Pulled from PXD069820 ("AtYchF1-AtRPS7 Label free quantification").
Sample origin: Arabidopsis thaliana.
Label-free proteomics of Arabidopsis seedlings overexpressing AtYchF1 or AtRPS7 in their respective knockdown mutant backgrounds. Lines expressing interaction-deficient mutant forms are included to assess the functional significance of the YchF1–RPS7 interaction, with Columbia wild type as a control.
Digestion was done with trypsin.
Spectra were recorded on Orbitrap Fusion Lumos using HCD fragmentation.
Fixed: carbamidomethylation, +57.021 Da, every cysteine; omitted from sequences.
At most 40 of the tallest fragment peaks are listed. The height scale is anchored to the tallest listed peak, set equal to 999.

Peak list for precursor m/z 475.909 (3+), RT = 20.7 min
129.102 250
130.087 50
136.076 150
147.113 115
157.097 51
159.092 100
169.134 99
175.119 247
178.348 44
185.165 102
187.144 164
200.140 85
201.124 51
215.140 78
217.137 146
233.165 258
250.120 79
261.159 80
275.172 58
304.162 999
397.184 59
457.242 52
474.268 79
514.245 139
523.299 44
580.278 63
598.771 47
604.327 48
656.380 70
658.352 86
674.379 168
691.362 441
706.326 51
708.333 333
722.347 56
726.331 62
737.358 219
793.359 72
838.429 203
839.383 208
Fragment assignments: 129.102 y(1)-H2O; 130.087 y(1)-NH3; 147.113 y(1); 159.092 W immonium; 185.165 a(2); 261.159 y(2); 514.245 y(10)²⁺; 598.771 y(11)-NH3²⁺
Peptide: IVWPGTHDSATNK
Match confidence: very likely, 90%
Other contenders: none
Mods: none | Elemental formula: C63H96N18O20 | Calculated mass: 1424.7048 Da | Intensity explained: 15% | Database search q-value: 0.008 | Observed mass: 1424.705 Da | Order not shown by the fragments: I1-W3, P4-T11